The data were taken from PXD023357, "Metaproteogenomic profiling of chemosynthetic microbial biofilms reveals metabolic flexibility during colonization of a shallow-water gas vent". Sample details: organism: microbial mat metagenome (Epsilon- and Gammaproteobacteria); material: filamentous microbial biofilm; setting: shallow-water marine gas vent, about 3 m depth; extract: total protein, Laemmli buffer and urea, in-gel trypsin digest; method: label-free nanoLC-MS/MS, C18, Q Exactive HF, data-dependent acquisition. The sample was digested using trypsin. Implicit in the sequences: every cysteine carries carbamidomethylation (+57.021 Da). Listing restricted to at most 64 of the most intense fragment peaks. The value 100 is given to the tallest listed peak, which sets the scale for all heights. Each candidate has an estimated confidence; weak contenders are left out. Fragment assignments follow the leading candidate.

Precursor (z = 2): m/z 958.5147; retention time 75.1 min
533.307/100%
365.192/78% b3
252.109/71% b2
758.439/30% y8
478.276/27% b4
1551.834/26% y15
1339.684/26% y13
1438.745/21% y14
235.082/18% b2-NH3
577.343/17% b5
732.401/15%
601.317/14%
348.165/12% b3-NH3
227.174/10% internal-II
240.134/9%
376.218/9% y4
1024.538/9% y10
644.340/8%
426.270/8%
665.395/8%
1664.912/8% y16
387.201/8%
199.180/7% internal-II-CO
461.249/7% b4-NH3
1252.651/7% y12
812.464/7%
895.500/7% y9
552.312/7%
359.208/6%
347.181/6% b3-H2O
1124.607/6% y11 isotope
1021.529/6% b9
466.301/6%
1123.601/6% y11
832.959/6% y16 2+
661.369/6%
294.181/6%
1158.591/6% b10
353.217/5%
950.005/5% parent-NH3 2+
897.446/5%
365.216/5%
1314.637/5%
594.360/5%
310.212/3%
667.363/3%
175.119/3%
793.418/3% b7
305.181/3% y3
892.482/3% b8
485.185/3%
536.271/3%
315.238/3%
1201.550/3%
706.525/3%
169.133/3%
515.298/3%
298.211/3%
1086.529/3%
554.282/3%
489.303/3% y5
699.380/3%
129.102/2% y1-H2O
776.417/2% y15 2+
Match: NHIIVSEVEHPATIASAK
Reliability: 0.99
PTMs: none; Calculated mass: 1915.0163 Da; Precursor mass error: -0.8 ppm; Intensity explained: 62%; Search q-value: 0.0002; Stretches of unproven order: N1-H2, P11-T13, S16-K18